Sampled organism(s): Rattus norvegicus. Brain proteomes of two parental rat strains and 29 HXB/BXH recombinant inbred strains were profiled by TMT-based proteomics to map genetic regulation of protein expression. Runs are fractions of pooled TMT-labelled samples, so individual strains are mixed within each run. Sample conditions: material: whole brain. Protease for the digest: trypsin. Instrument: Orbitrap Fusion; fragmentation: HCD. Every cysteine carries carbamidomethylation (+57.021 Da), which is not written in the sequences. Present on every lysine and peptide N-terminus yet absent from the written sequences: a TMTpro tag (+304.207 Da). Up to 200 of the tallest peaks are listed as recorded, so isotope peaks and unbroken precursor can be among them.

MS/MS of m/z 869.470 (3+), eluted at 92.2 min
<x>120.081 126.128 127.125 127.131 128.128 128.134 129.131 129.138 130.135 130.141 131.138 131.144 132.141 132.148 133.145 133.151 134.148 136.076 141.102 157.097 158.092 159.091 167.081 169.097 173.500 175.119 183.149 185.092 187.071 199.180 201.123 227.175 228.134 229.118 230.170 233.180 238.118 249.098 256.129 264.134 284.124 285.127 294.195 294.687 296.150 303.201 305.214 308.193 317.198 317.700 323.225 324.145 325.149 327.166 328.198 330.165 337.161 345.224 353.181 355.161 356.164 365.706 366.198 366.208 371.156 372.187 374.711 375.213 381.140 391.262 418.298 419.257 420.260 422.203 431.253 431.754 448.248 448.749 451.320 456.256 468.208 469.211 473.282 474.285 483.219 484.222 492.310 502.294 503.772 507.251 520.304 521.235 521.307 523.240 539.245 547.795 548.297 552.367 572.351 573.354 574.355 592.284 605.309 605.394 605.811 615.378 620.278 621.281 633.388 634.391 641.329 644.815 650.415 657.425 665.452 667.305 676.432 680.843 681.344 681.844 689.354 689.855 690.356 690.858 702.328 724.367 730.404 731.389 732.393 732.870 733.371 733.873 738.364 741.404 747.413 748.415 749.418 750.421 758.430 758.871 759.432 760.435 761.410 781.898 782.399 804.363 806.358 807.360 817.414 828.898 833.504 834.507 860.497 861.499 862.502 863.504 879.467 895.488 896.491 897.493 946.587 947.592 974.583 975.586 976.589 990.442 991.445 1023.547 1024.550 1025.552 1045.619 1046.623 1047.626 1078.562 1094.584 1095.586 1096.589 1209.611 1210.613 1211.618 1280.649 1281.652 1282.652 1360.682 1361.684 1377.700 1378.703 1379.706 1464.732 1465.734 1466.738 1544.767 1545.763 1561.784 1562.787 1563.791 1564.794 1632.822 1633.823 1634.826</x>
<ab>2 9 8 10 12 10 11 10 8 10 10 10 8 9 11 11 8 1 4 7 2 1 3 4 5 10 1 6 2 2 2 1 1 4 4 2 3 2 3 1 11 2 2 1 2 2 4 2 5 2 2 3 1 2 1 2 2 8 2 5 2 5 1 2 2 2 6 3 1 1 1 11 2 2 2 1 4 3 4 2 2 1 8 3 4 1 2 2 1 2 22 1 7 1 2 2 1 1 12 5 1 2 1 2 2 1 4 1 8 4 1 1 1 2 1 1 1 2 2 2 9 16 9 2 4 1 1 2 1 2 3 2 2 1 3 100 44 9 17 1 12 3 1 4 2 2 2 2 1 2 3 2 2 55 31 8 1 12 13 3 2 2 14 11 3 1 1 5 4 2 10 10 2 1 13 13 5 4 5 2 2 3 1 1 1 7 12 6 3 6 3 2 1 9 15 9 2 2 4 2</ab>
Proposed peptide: NTLDLIAPSPADAQHWVQGLR
Reliability: secure
Close rivals: none
Molecular formula: C110[13C]7H185N31[15N]2O34
Theoretical neutral mass: 2605.3937 Da
Share of listed intensity explained: 83%
Backbone bonds with an ion: 19 of 20
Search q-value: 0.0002
Protein: 1-phosphatidylinositol 4,5-bisphosphate phosphodiesterase delta-1 (Plcd1, P10688)
Protein positions: 106-126
Neutral mass: 2605.388 Da
Peak annotations:
126.128 tag reporter
127.125 tag reporter
127.131 tag reporter
128.128 tag reporter
128.134 tag reporter
129.131 tag reporter
129.138 tag reporter
130.135 tag reporter
130.141 tag reporter
131.138 tag reporter
131.144 tag reporter
132.141 tag reporter
132.148 tag reporter
133.145 tag reporter
133.151 tag reporter
134.148 tag reporter
141.102 int. AP-CO
157.097 int. PS-CO
158.092 y1-NH3+
159.091 imm(W)
167.081 int. PS-H2O
169.097 int. AP
175.119 y1+
185.092 int. PS
187.071 int. AD
199.180 int. LI-CO
201.123 int. LD-CO
227.175 int. LI
228.134 int. VQ
229.118 int. LD
238.118 int. APS-H2O
256.129 int. APS
284.124 int. PAD
285.127 int. PAD M+1
296.150 int. HW-CO
305.214 tag ion
324.145 int. HW
325.149 int. HW M+1
328.198 y3-NH3+
330.165 int. TLD
337.161 int. AQH
345.224 y3+
353.181 int. APSP
355.161 int. PADA
356.164 int. PADA M+1
371.156 int. SPAD
391.262 a1+
419.257 b1+
420.260 b1+ M+1
448.248 y7++
448.749 y7++ M+1
456.256 y4-NH3+
468.208 int. PSPAD
469.211 int. PSPAD M+1
473.282 y4+
474.285 y4+ M+1
483.219 int. PADAQ
484.222 int. PADAQ M+1
492.310 a2+
502.294 b2-H2O+
520.304 b2+
521.307 b2+ M+1
523.240 int. AQHW
539.245 int. PSPADA
547.795 y9++
548.297 y9++ M+1
572.351 y5+
573.354 y5+ M+1
574.355 y5+ M+2
605.309 y10++
605.394 a3+
615.378 b3-H2O+
620.278 int. PADAQH
621.281 int. PADAQH M+1
633.388 b3+
634.391 b3+ M+1
680.843 y12-NH3++
681.344 y12-NH3++ M+1
681.844 y12-NH3++ M+2
689.354 y12++
730.404 b4-H2O+
731.389 b4-NH3+
732.393 b4-NH3+ M+1
732.870 y13++
733.371 y13++ M+1
733.873 y13++ M+2
741.404 y6-NH3+
748.415 b4+
749.418 b4+ M+1
750.421 b4+ M+2
758.430 y6+
759.432 y6+ M+1
760.435 y6+ M+2
833.504 a5+
834.507 a5+ M+1
861.499 b5+
862.502 b5+ M+1
863.504 b5+ M+2
895.488 y7+
896.491 y7+ M+1
897.493 y7+ M+2
946.587 a6+
947.592 a6+ M+1
974.583 b6+
975.586 b6+ M+1
976.589 b6+ M+2
1023.547 y8+
1024.550 y8+ M+1
1025.552 y8+ M+2
1045.619 b7+
1046.623 b7+ M+1
1047.626 b7+ M+2
1094.584 y9+
1095.586 y9+ M+1
1096.589 y9+ M+2
1209.611 y10+
1210.613 y10+ M+1
1211.618 y10+ M+2
1280.649 y11+
1281.652 y11+ M+1
1282.652 y11+ M+2
1360.682 y12-NH3+
1361.684 y12-NH3+ M+1
1377.700 y12+
1464.732 y13+
1544.767 y14-NH3+
1545.763 y14-NH3+ M+1
1561.784 y14+
1562.787 y14+ M+1
1563.791 y14+ M+2
1564.794 y14+ M+3
1632.822 y15+